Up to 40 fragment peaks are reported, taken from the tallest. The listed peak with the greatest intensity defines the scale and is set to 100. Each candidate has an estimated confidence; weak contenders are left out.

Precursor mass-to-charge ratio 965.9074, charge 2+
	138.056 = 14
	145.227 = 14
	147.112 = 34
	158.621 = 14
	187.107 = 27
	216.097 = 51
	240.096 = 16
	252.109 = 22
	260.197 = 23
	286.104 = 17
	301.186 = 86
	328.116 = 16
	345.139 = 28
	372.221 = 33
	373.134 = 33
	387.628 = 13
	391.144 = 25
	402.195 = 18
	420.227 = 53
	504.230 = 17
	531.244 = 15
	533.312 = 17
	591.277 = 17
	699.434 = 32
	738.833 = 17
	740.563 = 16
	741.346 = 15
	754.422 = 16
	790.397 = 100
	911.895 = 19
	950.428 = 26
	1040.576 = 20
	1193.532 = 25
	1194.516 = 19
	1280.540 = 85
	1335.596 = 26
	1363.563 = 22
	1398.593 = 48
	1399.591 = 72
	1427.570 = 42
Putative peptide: SSESLM[Oxidation]SDQC[Carbamidomethyl]PC[Carbamidomethyl]LC[Carbamidomethyl]IK, probability 99%
PTMs: oxidation on M6, carbamidomethylation on C10, carbamidomethylation on C12 and carbamidomethylation on C14; Formula: C75H127N21O30S4; Calculated monoisotopic mass: 1929.7941 Da; Mass error: +3.2 ppm; Matched intensity: 41%; Precursor neutral mass: 1929.800 Da; Order not fixed by the main ion series: S1-S4, S7-Q9, P11-C12
Annotation: 147.112 is y1+, 260.197 is y2+, 420.227 is y3+, 533.312 is y4+, 790.397 is y6+, 950.428 is y7+, 1280.540 is y10+, 1427.570 is y11+, 391.144 is b4+, 504.230 is b5+, 1363.563 is y11-CH4SO+, 286.104 is b3-H2O+, 373.134 is b4-H2O+

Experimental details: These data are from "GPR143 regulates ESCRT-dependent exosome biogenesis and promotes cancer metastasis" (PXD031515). Biological source: Homo sapiens. Run on Q Exactive.